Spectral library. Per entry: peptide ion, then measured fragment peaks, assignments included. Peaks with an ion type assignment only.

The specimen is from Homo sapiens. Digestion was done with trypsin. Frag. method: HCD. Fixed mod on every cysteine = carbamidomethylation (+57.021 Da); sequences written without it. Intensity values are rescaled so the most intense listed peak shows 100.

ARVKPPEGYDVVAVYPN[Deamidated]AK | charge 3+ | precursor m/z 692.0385
129.102 9 y1-H2O
130.086 7 y1-NH3
136.075 21 Y immonium
147.113 14 y1
213.086 7 internal PN[Deamidated]
218.150 25 y2
228.144 6 b2
276.685 6 b5++
284.124 9 internal PEG
325.209 5 b6++
333.177 9 y3
385.207 6 internal DVVA
389.732 12 b7++
430.230 75 y4
455.307 18 b4
499.777 15 b9++
548.281 6 b10-H2O++
557.287 100 b10++
593.289 27 y5
606.821 50 b11++
656.356 27 b12++
686.030 5 precursor-H2O+++
741.410 18 b14++
763.399 48 y7
778.456 5 b7
810.403 9 y15++
822.938 9 b15++
835.482 5 b8
862.468 35 y8
961.531 9 y9
1076.565 7 y10
1113.571 10 b10
1212.642 8 b11
Chance of being right: 99%

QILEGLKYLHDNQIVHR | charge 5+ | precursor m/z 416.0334
101.071 15 a1
110.071 46 H immonium
136.075 14 Y immonium
175.119 53 y1
214.155 11 a2
215.139 24 internal LE-CO
224.139 13 b2-H2O
243.134 12 internal LE
312.177 90 y2
411.246 100 y3
412.430 22 precursor-H2O^5
412.630 32 precursor-NH3^5
412.831 16 precursor-NH3^5 13C
413.032 15 precursor-NH3^5 13C2
441.233 11 y7++
509.762 19 y8++
523.288 12 b5-H2O
531.625 21 y13+++
647.836 17 y10++
711.883 12 y11++
712.388 18 y11++ 13C
Chance of being right: 99%

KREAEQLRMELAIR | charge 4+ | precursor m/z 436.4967
175.119 57 y1
234.632 15 b4-NH3++
268.177 25 b2-NH3
288.203 37 y2
299.154 20 b5-NH3++
359.241 100 y3
397.216 14 b3-NH3
428.239 18 b7++
432.242 34 precursor-NH3++++
432.492 30 precursor-NH3++++ 13C
444.758 25 y7++
468.260 24 b4-NH3
472.325 37 y4
497.778 16 b8-NH3++
501.300 73 y8++
538.964 19 y13+++
539.300 21 y13+++ 13C
556.820 44 y9-NH3++
565.330 87 y9++
597.300 25 b5-NH3
614.325 25 b5
627.817 59 b10-NH3++
629.853 20 y10++
636.330 33 b10++
732.407 18 y6
Chance of being right: 99%